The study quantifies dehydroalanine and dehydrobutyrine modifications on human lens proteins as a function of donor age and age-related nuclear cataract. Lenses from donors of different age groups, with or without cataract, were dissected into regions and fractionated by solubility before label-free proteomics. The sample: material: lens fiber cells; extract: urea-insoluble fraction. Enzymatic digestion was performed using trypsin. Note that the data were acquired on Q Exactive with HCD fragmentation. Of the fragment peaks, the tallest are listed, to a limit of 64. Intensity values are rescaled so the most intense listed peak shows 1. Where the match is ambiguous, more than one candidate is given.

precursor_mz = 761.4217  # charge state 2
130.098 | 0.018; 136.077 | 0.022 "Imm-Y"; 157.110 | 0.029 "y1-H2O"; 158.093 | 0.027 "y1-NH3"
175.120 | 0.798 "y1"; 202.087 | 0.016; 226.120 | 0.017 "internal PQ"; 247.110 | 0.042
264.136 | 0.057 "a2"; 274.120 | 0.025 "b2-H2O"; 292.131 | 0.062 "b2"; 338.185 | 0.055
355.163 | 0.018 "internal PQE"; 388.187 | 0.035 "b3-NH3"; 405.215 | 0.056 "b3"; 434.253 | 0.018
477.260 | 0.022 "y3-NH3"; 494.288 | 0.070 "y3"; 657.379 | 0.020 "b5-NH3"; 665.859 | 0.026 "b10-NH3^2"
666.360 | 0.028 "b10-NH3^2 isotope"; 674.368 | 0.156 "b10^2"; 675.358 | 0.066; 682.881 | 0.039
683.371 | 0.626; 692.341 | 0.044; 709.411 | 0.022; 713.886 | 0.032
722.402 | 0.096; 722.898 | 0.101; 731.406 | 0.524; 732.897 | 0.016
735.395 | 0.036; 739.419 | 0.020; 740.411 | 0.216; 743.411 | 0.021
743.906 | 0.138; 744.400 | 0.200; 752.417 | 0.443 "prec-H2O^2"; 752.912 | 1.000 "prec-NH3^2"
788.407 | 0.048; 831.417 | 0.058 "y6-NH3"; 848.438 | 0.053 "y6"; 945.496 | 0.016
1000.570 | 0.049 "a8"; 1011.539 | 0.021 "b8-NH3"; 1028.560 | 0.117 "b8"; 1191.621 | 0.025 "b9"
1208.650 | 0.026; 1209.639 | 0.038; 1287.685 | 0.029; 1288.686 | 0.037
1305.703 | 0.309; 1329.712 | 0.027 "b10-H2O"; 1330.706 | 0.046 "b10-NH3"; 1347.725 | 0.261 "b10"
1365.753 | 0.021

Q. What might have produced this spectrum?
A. QYLLRPQEYRR (firm, 99%)

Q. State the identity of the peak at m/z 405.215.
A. m/z 405.215 is assigned as b3, that is, the first 3 residues (QYL), charge 1+.

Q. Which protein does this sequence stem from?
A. Gamma-crystallin C (CRYGC, P07315), residues 143 to 153.